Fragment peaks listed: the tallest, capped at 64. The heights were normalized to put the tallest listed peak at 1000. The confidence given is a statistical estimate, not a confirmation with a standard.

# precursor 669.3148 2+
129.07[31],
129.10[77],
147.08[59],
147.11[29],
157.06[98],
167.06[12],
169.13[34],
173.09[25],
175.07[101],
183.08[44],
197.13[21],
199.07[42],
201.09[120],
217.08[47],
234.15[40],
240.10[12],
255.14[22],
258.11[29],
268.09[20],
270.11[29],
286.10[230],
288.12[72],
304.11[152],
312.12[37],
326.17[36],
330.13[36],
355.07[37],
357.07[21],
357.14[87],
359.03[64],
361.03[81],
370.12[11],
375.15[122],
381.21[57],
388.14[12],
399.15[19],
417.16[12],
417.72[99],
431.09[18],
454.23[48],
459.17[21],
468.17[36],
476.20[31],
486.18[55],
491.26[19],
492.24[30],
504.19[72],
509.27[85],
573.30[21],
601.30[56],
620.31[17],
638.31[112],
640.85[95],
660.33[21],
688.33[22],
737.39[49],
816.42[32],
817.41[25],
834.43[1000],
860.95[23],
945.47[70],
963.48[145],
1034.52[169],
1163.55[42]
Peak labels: 834.43 -> y7 | 286.10 -> b3-H2O | 1034.52 -> y9 | 304.11 -> b3 | 963.48 -> y8 | 375.15 -> b4 | 201.09 -> int. EA | 638.31 -> y5 | 175.07 -> b2 | 417.72 -> y7++ | 157.06 -> b2-H2O | 357.14 -> b4-H2O | 509.27 -> y4 | 129.10 -> y1-H2O | 288.12 -> int. SEA | 504.19 -> b5 | 945.47 -> y8-H2O | 147.08 -> a2 | 381.21 -> y3 | 601.30 -> int. PVEQF | 486.18 -> b5-H2O | 737.39 -> y6 | 454.23 -> int. PVEQ | 217.08 -> int. SE | 183.08 -> int. EA-H2O | 199.07 -> int. SE-H2O | 1163.55 -> y10 | 234.15 -> y2 | 312.12 -> int. EAE-H2O | 326.17 -> int. EPV | 330.13 -> int. EAE | 169.13 -> int. PV-CO | 816.42 -> y7-H2O | 476.20 -> a5 | 492.24 -> y4-NH3 | 147.11 -> y1 | 258.11 -> int. EQ | 270.11 -> int. SEA-H2O | 173.09 -> int. EA-CO | 817.41 -> y7-NH3 | 688.33 -> int. PVEQFS | 197.13 -> int. PV | 491.26 -> y4-H2O | 240.10 -> int. EQ-H2O | 417.16 -> int. SEAE
Matches:
1) SSEAEPVEQFSK | 99%
Modified residues: none
Elemental formula: C57H88N14O23
Calculated mass: 1336.6147 Da
Error: +0.3 ppm
Share of listed intensity explained: 87%
Backbone bonds with an ion: 10 of 11
Taxon: Homo sapiens
Precursor neutral mass: 1336.615 Da

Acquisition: In terms of species, the sample is from Homo sapiens. The spectra were recorded with HCD fragmentation.